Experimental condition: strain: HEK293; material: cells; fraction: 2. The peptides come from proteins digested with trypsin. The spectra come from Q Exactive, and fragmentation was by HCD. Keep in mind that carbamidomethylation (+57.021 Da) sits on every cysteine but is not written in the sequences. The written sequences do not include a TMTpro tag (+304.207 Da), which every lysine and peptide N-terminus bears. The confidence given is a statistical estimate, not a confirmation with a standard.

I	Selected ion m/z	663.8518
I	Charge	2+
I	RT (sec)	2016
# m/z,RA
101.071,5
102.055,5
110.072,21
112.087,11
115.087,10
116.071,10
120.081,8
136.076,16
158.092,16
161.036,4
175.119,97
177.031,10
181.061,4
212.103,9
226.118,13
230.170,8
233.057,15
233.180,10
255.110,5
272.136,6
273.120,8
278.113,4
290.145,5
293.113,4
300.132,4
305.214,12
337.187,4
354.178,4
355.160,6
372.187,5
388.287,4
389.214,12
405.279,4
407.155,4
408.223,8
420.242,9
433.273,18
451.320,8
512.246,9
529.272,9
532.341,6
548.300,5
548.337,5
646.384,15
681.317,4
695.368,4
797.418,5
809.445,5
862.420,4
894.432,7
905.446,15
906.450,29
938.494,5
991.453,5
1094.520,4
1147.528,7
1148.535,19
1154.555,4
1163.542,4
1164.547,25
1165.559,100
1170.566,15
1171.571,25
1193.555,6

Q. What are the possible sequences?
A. QVNYEVDR - 0.99

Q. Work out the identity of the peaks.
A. 101.071 immonium Q, 102.055 immonium E, 112.087 immonium R-NH3, 136.076 immonium Y, 158.092 y(1)-NH3+, 175.119 y(1)+, 272.136 y(2)-H2O+, 273.120 y(2)-NH3+, 290.145 y(2)+, 305.214 intact tag, 372.187 y(3)-NH3+, 389.214 y(3)+, 405.279 a(1)+, 407.155 NYE internal, 433.273 b(1)+, 532.341 b(2)+, 646.384 b(3)+, 681.317 y(5)+, 809.445 b(4)+, 894.432 y(7)+, 938.494 b(5)+

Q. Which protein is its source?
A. Acetyl-CoA carboxylase 1 (ACACA, Q13085), residues 1339 to 1346.

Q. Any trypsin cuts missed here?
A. No missed sites.

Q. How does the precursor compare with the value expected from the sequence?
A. The computed m/z is 663.8523; the error is therefore -0.7 ppm.